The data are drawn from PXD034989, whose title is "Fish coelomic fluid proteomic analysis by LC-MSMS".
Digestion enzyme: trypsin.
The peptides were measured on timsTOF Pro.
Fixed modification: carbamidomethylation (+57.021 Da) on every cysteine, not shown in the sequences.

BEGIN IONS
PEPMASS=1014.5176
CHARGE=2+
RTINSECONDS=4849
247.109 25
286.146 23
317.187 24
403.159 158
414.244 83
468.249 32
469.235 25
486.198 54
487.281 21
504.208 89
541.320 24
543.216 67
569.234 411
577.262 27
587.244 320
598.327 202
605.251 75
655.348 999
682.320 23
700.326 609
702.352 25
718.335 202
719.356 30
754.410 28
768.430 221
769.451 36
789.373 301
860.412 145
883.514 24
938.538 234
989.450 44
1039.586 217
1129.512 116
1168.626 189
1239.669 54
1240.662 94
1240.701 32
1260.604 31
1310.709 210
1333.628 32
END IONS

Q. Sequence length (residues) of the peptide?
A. Number of residues: 20.

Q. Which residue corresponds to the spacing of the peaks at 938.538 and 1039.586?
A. Gap 101.048: threonine (T), residue mass 101.048.

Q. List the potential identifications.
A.
#1 [Gln->pyro-Glu]-QYQTTIAAETGLLGPSPAAR, probability 99%

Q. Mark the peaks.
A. 247.109 -> a2; 317.187 -> y3; 403.159 -> b3; 414.244 -> y4; 486.198 -> b4-H2O; 504.208 -> b4; 577.262 -> a5; 587.244 -> b5-H2O; 598.327 -> y6; 605.251 -> b5; 655.348 -> y7; 700.326 -> b6-H2O; 718.335 -> b6; 754.410 -> y16-NH3²⁺; 768.430 -> y8; 789.373 -> b7; 860.412 -> b8; 938.538 -> y10; 989.450 -> b9; 1039.586 -> y11; 1129.512 -> b11-H2O; 1168.626 -> y12; 1239.669 -> y13; 1260.604 -> b12; 1310.709 -> y14

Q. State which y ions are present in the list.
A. y3, y4, y6, y7, y8, y10, y11, y12, y13 and y14.

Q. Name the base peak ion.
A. m/z 655.348: y7, the last 7 residues (GPSPAAR), charge 1+.

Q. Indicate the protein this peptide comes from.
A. Vitellogenin-1-like (LOC116055247, A0A8D0DBR7, Sander lucioperca), residues 1290 to 1309.

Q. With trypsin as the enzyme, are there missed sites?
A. Missed sites: 0.